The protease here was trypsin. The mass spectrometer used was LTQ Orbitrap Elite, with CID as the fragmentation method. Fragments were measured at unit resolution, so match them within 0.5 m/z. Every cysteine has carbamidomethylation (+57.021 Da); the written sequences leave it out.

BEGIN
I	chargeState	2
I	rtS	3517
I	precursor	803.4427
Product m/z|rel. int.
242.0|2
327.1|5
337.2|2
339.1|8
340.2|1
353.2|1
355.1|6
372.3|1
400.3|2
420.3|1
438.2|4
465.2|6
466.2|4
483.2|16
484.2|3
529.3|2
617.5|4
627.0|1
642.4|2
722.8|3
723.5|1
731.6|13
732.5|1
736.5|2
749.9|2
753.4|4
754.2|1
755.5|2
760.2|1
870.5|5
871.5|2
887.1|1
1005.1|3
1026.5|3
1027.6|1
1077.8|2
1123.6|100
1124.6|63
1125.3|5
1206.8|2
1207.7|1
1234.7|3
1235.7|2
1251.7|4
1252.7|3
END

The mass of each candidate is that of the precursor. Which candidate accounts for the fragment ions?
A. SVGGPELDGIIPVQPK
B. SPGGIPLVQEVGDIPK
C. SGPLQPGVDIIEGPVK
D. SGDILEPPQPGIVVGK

Option C, SGPLQPGVDIIEGPVK.

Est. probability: 99%
What each peak is: a4 327.1 | b4-H2O 337.2 | b4 355.1 | y4 400.3 | b5-H2O 465.2 | b5 483.2 | b5 M+1 484.2 | y5 529.3 | y6 642.4 | y14²⁺ 731.6 | b8 736.5 | y8 870.5 | y8 M+1 871.5 | y10 1026.5 | y10 M+1 1027.6 | y11 1123.6 | y11 M+1 1124.6 | y12-NH3 1234.7 | y12 1251.7 | y12 M+1 1252.7